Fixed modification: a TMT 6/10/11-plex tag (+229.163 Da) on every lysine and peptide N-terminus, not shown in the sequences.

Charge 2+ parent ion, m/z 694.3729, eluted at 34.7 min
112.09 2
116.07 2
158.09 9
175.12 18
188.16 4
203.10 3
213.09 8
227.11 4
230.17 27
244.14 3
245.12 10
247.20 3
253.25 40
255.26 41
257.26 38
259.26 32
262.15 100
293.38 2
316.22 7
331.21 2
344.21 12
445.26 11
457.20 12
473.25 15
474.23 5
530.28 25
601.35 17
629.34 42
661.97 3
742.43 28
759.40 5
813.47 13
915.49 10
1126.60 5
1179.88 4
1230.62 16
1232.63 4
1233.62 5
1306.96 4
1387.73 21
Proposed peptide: NEGVLATPDSR
Certainty: 0.99
Mods: only the fixed ones | Molecular formula: C55[13C]4H99N16[15N]O21 | Calculated mass: 1386.7306 Da | Explained intensity: 66% | Cleavages seen: 9 of 10 | Protein match: Cupin type-1 domain-containing protein (KIW84_032049, A0A9D4XTC5) | Position in protein: 547-557 | Taxon: Pisum sativum
Peaks accounted for: y2 = 262.15 | b4 = 629.34 | b5 = 742.43 | tag ion = 230.17 | b3 = 530.28 | parent = 1387.73 | y1 = 175.12 | a4 = 601.35 | b2 = 473.25 | b6 = 813.47 | y4-NH3 = 457.20 | b1 = 344.21 | a2 = 445.26 | y2-NH3 = 245.12 | y9 = 915.49 | y1-NH3 = 158.09 | int. PD = 213.09 | a1 = 316.22 | y4 = 474.23 | b9 = 1126.60 | y7 = 759.40 | y2-H2O = 244.14 | R-NH3 immonium = 112.09

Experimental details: Sample: Lathyrus oleraceus subsp. oleraceus. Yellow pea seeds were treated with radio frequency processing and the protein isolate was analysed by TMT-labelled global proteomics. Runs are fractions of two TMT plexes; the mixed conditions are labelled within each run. Protein digestion was performed with trypsin. Measured on Q Exactive.